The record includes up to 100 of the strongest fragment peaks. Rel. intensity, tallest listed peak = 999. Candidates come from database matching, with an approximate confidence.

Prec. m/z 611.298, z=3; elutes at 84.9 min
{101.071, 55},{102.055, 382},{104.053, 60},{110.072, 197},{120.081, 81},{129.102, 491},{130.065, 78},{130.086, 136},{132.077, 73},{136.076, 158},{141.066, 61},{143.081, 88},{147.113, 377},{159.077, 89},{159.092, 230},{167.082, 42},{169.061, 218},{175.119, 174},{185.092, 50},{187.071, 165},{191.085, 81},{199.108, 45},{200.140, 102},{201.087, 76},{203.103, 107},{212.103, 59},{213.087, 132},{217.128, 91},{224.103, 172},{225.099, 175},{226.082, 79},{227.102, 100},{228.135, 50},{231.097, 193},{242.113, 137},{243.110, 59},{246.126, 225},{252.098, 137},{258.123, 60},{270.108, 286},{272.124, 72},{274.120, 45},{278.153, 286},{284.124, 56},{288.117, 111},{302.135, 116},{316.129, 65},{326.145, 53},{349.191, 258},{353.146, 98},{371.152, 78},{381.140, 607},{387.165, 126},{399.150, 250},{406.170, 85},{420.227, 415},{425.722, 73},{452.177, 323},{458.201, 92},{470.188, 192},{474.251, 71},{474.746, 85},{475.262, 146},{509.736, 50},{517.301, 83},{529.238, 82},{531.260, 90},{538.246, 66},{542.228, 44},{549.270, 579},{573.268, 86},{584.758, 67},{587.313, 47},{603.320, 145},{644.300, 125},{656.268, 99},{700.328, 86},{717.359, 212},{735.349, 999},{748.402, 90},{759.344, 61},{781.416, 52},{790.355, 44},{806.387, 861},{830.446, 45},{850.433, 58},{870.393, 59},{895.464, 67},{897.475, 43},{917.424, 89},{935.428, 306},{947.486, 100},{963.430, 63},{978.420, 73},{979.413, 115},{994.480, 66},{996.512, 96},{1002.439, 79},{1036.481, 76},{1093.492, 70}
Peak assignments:
- 175.119: y1 +R
- 475.262: y4 +SNV
- 603.320: y5 +Q
- 717.359: y6 +N
- 830.446: y7 +L
- 573.268: b5
- 759.344: b6 +W
- 1002.439: b8 +EN
- 700.328: y6-NH3
- 870.393: b7-H2O
- 191.085: a2
- 101.071: imm Q
- 102.055: imm E
- 104.053: imm M
- 159.092: imm W
Peptide matches:
* SMKPEWENLNQSNVR: strong, 90%
Mods: none
Molecular formula: C77H122N24O26S
Precursor neutral mass: 1830.872 Da
Order not shown by the fragments: S1-E5, E7-N8, S12-V14

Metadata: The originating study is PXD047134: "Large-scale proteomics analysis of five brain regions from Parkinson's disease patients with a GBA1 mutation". Species sampled: Homo sapiens. The sample: material: brain tissue; clinical group: idiopathic Parkinson's disease. The digesting enzyme was trypsin. How were the spectra acquired? On Q Exactive HF, using HCD.